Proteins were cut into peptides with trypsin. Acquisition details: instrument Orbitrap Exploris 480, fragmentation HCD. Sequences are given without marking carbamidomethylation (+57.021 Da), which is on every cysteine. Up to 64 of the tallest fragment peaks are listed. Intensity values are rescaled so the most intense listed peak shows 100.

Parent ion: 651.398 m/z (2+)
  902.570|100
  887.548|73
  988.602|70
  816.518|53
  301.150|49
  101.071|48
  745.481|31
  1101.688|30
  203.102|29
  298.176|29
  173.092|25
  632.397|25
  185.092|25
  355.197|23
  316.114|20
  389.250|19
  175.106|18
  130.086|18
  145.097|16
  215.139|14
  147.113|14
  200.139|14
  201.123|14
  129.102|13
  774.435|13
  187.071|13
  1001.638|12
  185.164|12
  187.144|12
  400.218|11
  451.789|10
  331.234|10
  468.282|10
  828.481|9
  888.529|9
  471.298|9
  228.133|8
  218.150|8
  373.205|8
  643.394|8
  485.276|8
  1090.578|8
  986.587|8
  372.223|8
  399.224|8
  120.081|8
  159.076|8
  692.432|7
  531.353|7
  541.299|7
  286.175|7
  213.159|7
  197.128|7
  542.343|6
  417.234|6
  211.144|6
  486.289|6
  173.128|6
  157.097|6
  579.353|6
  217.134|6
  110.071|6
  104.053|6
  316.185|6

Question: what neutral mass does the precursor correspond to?
Multiplying (m/z − 1.00728) by 2 gives a neutral mass of 1300.781 Da.

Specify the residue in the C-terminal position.
It is lysine (K).

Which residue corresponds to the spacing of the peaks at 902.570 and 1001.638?
Observed difference: 99.068. Matching residue: valine (V). Residue mass: 99.068.

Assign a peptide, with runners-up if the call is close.
TAQVPIIFITAK
Confidence in the match: fairly confident, 90%

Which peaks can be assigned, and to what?
147.113 is y1, 218.150 is y2, 579.353 is y5, 692.432 is y6, 902.570 is y8, 451.789 is y8(2+), 1001.638 is y9, 173.092 is b2, 301.150 is b3, 400.218 is b4, 129.102 is y1-H2O, 130.086 is y1-NH3, 200.139 is y2-H2O, 201.123 is y2-NH3, 145.097 is a2, 372.223 is a4, 286.175 is internal ITA, 471.298 is internal PIIF, 101.071 is imm. Q, 120.081 is imm. F
Likely also present: TTLTAAITTVLAK/2 at m/z 652.40, with 203.102 is b2, 316.185 is b3, 331.234 is y3, 417.234 is b4, 531.353 is y5, 632.397 is y6, 745.481 is y7, 816.518 is y8, 988.602 is y10, 1101.688 is y11